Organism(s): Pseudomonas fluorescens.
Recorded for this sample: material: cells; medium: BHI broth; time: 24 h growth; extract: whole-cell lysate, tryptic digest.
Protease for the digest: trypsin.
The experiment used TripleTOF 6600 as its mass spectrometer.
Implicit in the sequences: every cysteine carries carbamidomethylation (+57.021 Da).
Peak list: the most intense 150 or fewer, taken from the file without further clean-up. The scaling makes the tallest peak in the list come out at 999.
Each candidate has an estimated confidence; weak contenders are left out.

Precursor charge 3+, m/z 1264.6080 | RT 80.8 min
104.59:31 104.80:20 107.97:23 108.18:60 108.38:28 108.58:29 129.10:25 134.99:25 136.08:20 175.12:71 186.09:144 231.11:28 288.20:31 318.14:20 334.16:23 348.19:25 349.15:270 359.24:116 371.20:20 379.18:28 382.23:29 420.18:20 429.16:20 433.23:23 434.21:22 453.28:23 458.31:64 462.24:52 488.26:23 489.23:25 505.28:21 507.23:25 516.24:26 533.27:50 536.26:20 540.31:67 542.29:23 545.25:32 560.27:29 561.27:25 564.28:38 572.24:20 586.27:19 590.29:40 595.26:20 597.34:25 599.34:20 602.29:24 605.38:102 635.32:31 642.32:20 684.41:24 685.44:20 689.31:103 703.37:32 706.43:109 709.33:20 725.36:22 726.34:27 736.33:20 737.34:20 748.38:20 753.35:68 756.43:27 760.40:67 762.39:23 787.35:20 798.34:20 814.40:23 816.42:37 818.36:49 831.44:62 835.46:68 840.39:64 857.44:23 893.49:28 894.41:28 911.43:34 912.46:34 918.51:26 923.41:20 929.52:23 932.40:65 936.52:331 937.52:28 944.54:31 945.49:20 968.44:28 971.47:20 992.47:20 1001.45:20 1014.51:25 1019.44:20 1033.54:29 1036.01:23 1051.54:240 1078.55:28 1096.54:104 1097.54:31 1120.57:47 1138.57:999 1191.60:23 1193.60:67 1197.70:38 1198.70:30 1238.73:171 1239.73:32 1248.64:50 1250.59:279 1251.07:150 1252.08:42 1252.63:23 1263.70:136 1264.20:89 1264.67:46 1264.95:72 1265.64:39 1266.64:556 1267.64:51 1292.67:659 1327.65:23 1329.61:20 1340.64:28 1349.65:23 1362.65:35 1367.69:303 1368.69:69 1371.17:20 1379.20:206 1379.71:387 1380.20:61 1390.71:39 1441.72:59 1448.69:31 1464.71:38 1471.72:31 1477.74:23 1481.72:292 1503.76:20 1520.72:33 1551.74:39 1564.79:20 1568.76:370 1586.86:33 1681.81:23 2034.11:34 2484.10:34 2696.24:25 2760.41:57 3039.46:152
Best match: GQYIAGYSAGKPVPGYLEEENSNTQSDTETFVALR
Certainty: 99%
Modifications: none
Theoretical neutral mass: 3790.7962 Da
Error: +1.6 ppm
Matched intensity: 63%
Bonds covered: 26 of 34
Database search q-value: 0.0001
Measured neutral mass: 3790.802 Da
Assigned peaks: y10 = 1138.57; b13 = 1292.67; y11 = 1266.64; y14 = 1568.76; y8 = 936.52; y12 = 1367.69; y13 = 1481.72; y22++ = 1250.59; b3 = 349.15; y9 = 1051.54; y28 = 3039.46; b2 = 186.09; y3 = 359.24; y6 = 706.43; b11 = 1096.54; int PGYLEE = 689.31; y5 = 605.38; y1 = 175.12; y12 13C = 1368.69; b7 = 753.35; y7 = 835.46; b12 = 1193.60; y4 = 458.31; b8 = 840.39; b4 = 462.24; y11 13C = 1267.64; b5 = 533.27; y11-H2O = 1248.64; y10-H2O = 1120.57; a13 = 1264.67; b6 = 590.29; y14-NH3 = 1551.74; y13-NH3 = 1464.71; b26-NH3++ = 1362.65; b9 = 911.43; b11 13C = 1097.54; y2 = 288.20; y9-H2O = 1033.54; b9-NH3 = 894.41; y8 13C = 937.52; b10 = 968.44; b11-H2O = 1078.55; y8-H2O = 918.51; b5-NH3 = 516.24; int YIA = 348.19; y24 = 2696.24; y12-H2O = 1349.65; b25++ = 1327.65; a7 = 725.36; a5 = 505.28; int PGY = 318.14; b26++ = 1371.17; imm(Y) = 136.08; b7-NH3 = 736.33